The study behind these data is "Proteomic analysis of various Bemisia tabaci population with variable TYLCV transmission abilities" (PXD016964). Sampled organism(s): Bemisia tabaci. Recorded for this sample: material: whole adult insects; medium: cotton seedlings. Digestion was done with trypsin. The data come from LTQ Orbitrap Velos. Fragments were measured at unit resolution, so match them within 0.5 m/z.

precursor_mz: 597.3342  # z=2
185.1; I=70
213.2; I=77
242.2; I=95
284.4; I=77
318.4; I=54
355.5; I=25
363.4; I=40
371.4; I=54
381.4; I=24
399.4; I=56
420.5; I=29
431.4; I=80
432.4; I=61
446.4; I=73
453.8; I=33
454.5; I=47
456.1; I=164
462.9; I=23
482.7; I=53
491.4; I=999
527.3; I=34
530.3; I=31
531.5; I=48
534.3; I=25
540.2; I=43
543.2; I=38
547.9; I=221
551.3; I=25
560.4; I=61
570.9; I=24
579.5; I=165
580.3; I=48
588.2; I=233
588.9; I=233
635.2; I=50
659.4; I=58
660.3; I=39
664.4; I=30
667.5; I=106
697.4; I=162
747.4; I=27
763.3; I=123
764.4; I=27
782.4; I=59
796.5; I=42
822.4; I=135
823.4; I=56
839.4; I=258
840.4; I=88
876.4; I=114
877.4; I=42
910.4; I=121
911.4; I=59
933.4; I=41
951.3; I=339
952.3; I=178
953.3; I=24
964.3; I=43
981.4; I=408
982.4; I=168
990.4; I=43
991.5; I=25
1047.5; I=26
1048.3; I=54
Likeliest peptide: VIAAGDHVINGK
Confidence in the match: very strong
Mods: none; Calculated monoisotopic mass: 1192.6564 Da; Error: -2.2 ppm; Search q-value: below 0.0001; Precursor neutral mass: 1192.654 Da; Order not shown by the fragments: none
Peak annotations: y10 2+ at 491.4, y10 at 981.4, y8 at 839.4, precursor-H2O 2+ at 588.2, y11 2+ at 547.9, y10 13C at 982.4, y9 2+ at 456.1, y8-NH3 at 822.4, b8 at 763.3, y9 at 910.4, b9 at 876.4, y6 at 667.5, y8 13C at 840.4, y4 at 431.4, b2 at 213.2, a2 at 185.1, y9 13C at 911.4, y7 at 782.4, y8-NH3 13C at 823.4, b10 at 990.4, y10-NH3 at 964.3, b9 13C at 877.4, b6 at 527.3, y5 at 530.3, b7 at 664.4, b11 at 1047.5, b10 13C at 991.5